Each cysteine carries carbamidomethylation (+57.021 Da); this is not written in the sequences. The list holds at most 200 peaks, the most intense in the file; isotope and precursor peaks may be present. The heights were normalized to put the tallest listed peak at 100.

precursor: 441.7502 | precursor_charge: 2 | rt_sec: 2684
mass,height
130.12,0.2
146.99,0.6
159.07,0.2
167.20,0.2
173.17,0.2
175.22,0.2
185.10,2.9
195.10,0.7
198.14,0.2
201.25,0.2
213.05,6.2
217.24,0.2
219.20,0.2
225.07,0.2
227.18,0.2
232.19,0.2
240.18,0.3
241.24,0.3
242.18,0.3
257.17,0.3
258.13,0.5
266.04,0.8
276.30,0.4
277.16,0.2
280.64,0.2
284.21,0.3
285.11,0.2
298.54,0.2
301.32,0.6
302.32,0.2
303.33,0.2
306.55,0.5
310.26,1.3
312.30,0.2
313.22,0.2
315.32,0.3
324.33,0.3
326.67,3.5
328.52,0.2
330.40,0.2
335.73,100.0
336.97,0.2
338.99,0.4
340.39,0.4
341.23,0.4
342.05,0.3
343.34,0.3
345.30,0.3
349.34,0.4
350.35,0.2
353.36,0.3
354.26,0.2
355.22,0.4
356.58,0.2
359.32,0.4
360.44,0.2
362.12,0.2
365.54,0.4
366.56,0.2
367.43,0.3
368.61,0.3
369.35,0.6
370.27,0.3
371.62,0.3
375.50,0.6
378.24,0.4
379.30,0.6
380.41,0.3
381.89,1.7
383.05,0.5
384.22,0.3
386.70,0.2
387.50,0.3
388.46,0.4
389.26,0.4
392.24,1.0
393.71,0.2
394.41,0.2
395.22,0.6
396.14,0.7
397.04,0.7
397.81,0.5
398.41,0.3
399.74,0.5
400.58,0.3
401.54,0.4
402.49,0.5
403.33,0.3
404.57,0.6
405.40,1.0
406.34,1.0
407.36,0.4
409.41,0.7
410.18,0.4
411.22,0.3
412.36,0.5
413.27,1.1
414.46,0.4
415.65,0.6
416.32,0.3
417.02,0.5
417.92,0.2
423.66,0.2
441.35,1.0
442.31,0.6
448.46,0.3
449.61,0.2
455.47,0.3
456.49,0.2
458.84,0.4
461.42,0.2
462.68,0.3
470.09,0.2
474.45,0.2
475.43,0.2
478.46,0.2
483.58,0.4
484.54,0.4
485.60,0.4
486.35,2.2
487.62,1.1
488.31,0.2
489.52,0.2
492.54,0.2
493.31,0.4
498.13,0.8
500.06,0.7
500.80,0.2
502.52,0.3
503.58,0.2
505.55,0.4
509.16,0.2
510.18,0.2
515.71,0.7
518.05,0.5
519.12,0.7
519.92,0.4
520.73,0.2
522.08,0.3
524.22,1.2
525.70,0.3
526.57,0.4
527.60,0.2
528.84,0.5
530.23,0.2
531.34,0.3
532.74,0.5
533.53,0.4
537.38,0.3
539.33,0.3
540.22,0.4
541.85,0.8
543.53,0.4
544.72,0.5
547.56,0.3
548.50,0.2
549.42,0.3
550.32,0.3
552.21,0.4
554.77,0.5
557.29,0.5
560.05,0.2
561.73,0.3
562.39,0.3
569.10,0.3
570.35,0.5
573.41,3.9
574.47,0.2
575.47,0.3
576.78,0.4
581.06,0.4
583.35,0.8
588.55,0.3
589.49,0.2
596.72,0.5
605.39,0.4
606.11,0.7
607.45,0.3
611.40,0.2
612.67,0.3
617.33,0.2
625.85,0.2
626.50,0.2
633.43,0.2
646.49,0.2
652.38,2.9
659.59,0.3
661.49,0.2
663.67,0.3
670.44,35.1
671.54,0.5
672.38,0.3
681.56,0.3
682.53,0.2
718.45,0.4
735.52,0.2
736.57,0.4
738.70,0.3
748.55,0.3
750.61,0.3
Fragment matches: y4 (486.35), y5 (573.41), y6 (670.44), y6^2 (335.73), b2 (213.05), y6-H2O (652.38), y6-H2O^2 (326.67), a2 (185.10), y5 isotope (574.47), y6 isotope (671.54)
What it could be:
1. (fo)-ALPSPIEK (0.85)
Formula: C40H67N9O13; Theoretical neutral mass: 881.4858 Da; Share of listed intensity explained: 68%; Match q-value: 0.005; Observed mass: 881.486 Da; Order taken from the database: A1-L2, P5-K8

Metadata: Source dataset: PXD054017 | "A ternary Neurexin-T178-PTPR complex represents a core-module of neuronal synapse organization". Organisms in this study: Mus musculus and Rattus norvegicus. Sample conditions: material: brain membrane fraction; genotype: HA-CBLN1 knock-in; treatment: affinity purification with anti-HA-CBLN1; method: Orbitrap Elite, CID top10. Cleavage enzyme: trypsin. Fragment tolerance: 0.5 m/z.